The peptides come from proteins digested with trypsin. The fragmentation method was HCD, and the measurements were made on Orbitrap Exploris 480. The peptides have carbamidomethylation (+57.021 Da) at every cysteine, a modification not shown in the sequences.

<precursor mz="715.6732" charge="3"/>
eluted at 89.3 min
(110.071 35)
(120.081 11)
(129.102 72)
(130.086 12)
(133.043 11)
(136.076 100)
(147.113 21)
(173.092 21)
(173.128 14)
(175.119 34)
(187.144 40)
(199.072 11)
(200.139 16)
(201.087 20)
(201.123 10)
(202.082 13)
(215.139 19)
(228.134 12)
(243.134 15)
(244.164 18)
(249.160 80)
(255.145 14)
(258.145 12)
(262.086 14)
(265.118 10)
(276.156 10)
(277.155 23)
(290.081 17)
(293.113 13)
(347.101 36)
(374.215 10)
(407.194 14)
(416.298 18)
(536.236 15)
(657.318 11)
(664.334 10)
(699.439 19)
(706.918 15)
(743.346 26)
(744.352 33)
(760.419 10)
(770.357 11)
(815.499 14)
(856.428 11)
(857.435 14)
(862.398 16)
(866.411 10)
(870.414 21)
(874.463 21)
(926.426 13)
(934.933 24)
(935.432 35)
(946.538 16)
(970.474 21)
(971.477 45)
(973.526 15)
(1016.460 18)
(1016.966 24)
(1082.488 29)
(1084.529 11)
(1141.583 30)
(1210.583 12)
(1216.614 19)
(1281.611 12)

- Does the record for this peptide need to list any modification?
  No.

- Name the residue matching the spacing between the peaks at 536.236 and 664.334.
  A residue mass of 128.095, that of lysine (K), matches the observed gap of 128.098.

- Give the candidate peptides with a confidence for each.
  IYESIEEAKSEAMKEMEK
Probability correct: 0.99

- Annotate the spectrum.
  - y1-H2O, 129.102
- y1-NH3, 130.086
- immonium Y, 136.076
- y1, 147.113
- a2, 249.160
- y2-H2O, 258.145
- y2, 276.156
- b2, 277.155
- y3, 407.194
- y4, 536.236
- y5, 664.334
- y13^2, 770.357
- y7, 866.411
- y15^2, 870.414
- b16-H2O^2, 926.426
- y16^2, 934.933
- b8, 935.432
- y17^2, 1016.460
- y17^2 13C, 1016.966
- y9, 1082.488
- y10, 1210.583
- y11, 1281.611
Probably mixed in: CEGINISGNFYR [z=2] - y1 175.119, b2 290.081, b3 347.101, y6 743.346, y7 856.428, y8 970.474